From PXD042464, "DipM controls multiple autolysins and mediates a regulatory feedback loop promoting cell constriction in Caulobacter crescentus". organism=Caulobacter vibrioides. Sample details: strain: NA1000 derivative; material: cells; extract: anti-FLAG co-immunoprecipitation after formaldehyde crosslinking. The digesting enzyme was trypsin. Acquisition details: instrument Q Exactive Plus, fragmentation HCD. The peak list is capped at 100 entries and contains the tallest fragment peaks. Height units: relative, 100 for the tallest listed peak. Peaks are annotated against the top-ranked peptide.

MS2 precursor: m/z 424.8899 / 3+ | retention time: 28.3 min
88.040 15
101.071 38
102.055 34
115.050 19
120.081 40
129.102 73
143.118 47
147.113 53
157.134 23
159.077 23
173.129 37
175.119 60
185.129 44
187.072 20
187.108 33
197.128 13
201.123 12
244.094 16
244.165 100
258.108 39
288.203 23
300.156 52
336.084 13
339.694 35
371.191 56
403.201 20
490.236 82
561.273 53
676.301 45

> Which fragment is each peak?
- 175.119: y1
- 403.201: y3
- 490.236: y4
- 561.273: y5
- 676.301: y6
- 185.129: b2
- 371.191: b4
- 157.134: a2
- 258.108: internal-AGE
- 300.156: internal-GEL
- 88.040: imm D
- 102.055: imm E

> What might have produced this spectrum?
LAGELLDASNNR [0.99]